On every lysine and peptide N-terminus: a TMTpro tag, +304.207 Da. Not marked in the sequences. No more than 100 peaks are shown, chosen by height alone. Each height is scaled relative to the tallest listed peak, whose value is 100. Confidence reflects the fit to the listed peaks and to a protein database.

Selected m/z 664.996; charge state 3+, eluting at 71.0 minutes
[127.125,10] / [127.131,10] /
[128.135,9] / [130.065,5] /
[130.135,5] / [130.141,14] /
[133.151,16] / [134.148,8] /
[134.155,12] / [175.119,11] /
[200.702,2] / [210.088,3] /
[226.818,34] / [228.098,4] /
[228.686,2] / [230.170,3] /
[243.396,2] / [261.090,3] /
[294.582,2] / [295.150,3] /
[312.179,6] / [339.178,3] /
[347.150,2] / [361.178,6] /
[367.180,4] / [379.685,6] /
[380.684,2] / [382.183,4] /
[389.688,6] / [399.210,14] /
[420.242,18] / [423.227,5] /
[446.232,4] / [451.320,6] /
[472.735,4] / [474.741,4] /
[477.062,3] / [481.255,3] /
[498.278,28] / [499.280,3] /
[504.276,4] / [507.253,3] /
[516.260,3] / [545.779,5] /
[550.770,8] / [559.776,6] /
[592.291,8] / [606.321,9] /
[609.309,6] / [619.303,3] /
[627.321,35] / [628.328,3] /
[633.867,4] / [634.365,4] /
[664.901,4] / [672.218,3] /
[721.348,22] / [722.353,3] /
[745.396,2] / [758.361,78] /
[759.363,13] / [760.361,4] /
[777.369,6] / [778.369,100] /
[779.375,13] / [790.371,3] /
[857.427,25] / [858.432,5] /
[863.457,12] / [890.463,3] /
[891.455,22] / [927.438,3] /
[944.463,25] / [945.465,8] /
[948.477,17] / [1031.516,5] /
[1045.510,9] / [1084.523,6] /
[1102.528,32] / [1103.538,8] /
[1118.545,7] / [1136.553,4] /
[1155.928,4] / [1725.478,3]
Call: DWN[+0.9840]GLGTSVMEVSHR
Estimated probability: 0.99
Other contenders: none found
Elemental formula: C79[13C]7H134N22[15N]2O28S | Calculated mass: 1991.9696 Da | Explained intensity: 79% | Cleavages seen: 14 of 14 | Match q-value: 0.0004 | Measured neutral mass: 1991.966 Da | Residues the ladder does not order: none
What each peak is:
127.13	reporter
127.13	reporter
128.14	reporter
130.14	reporter
130.14	reporter
133.15	reporter
134.15	reporter
134.16	reporter
175.12	y1
261.09	internal ME
295.15	y2-17
312.18	y2
379.69	y6^2+
382.18	y3-17
399.21	y3
420.24	b1
472.74	y8^2+
481.26	y4-17
498.28	y4
499.28	y4 isotope
606.32	b2
609.31	y5-18
627.32	y5
628.33	y5 isotope
721.35	b3
722.35	b3 isotope
758.36	y6
759.36	y6 isotope
760.36	y6 2nd isotope
778.37	b4
779.38	b4 isotope
857.43	y7
858.43	y7 isotope
863.46	a5
891.46	b5
927.44	y8-17
944.46	y8
945.47	y8 isotope
948.48	b6
1031.52	b7-18
1045.51	y9
1084.52	y10-18
1102.53	y10
1103.54	y10 isotope
1118.55	b8-18
1136.55	b8

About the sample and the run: Protease: trypsin. These spectra were measured on Orbitrap Fusion Lumos.